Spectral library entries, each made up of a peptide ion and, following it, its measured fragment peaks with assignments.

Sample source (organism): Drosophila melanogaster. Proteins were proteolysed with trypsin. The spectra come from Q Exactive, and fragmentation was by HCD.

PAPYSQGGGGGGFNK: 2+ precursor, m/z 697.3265
101.071 9 "immonium Q"
102.055 5
110.072 10
120.081 17 "immonium F"
128.082 5
129.102 52 "y1-18"
130.086 15 "y1-17"
130.097 8
131.081 5
136.076 32 "immonium Y"
141.102 65 "a2"
143.081 6
147.113 20 "y1"
159.076 9
169.097 59 "b2"
169.133 7
175.119 13
209.092 5
216.097 7 "int(SQ)"
226.119 18
233.128 100 "int(PY-28)"
242.150 9
244.129 8 "y2-17"
258.145 6
261.123 43 "int(PY)"
261.155 19 "y2"
266.149 9 "b3"
272.171 11
326.173 6
330.143 9 "int(SQGG)"
331.234 5
339.238 9
348.154 23 "int(PYS)"
365.183 5
367.233 10
408.225 6 "y3"
452.322 7
458.200 8
465.246 7 "y4"
472.197 6
472.275 35
476.213 10 "int(PYSQ)"
480.318 7
522.269 7 "y5"
579.290 9 "y6"
604.274 12 "y13-18^2+"
604.774 12 "y13-17^2+"
608.313 16
613.282 47 "y13^2+"
636.310 11 "y7"
648.801 9 "y14^2+"
693.331 20 "y8"
733.319 5 "y9-17"
750.353 63 "y9"
861.385 18 "y10-17"
878.408 14 "y10"
930.402 5
947.415 6
948.419 10 "y11-17"
965.442 78 "y11"
1128.507 28 "y12"
1225.560 30 "y13"
1227.553 6
1296.582 5
Confidence: very strong, 99%

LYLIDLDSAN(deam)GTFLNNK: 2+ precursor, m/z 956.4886
120.081 3 "immonium F"
129.102 8 "y1-18"
130.086 5 "y1-17"
136.075 26 "immonium Y"
147.113 7 "y1"
199.180 12 "int(LI-28)"
201.123 4 "int(ID-28)"
224.103 2
226.118 3
227.175 6 "int(LI)"
229.117 8 "int(ID)"
244.129 3 "y2-17"
246.181 2
249.159 58 "a2"
256.092 2
261.156 10 "y2"
277.154 100 "b2"
295.140 3
317.221 2
341.145 3
342.202 20 "int(LID)"
344.145 2 "int(DLD)"
345.216 5
358.172 6 "y3-17"
359.265 3
361.185 2
375.199 19 "y3"
381.214 2
390.238 34 "b3"
392.181 4
403.160 2
455.287 3 "int(LIDL)"
457.230 3 "int(IDLD)"
458.300 2
459.258 2
471.257 2 "y4-17"
475.325 2 "a4"
488.283 12 "y4"
503.321 2 "b4"
505.265 10 "int(YLID)"
512.246 2
534.257 3
544.276 4
570.313 2
590.364 2
618.346 5 "b5"
635.350 7 "y5"
736.397 3 "y6"
755.886 2
776.401 2
793.418 20 "y7"
825.450 7
890.433 2 "y8-18"
891.423 4 "y8-17"
908.446 20 "y8"
979.482 7 "y9"
1049.496 2 "y10-17"
1066.515 12 "y10"
1164.524 3 "y11-17"
1181.541 11 "y11"
1294.628 6 "y12"
1392.622 2 "y13-17"
1409.653 10 "y13"
1522.734 4 "y14"
Confidence: very strong, 99%

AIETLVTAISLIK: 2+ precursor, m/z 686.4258
101.071 7
102.055 20 "immonium E"
110.072 24
119.049 7
120.081 46
129.102 27 "y1-18"
130.087 16 "y1-17"
136.076 38
147.113 22 "y1"
155.081 10 "int(TA-18)"
157.134 100 "a2"
159.092 9
169.134 7
173.092 8 "int(TA)"
175.120 10
183.113 6 "int(VT-18)"
183.149 9
185.129 64 "b2"
185.165 6
187.145 18 "int(TL-28)"
199.181 29 "int(LI-28)"
201.124 14 "int(VT)"
211.144 9
213.087 21 "int(ET-18)"
215.139 15 "int(TL)"
227.175 11 "int(LI)"
231.097 7 "int(ET)"
243.134 10 "int(IE)"
251.149 7
254.150 8 "int(VTA-18)"
260.196 11 "y2"
272.161 7 "int(VTA)"
284.196 8
308.160 8
314.171 10 "b3"
326.171 17 "int(IET-18)"
344.181 7 "int(IET)"
355.196 10
357.068 6
359.029 10
361.025 14
367.233 7
373.280 7 "y3"
385.244 8 "int(LVTA)"
397.207 24 "b4-18"
415.218 15 "b4"
460.312 20 "y4"
468.285 9
486.291 7
510.291 9 "b5-18"
567.353 8
573.399 10 "y5"
585.358 6 "y11-18^2+"
597.320 7
613.326 6
644.434 11 "y6"
745.481 35 "y7"
844.550 36 "y8"
957.644 10
959.490 8
1058.688 16 "y10"
1059.677 7
1147.560 17
1187.727 13 "y11"
Confidence: very strong, 99%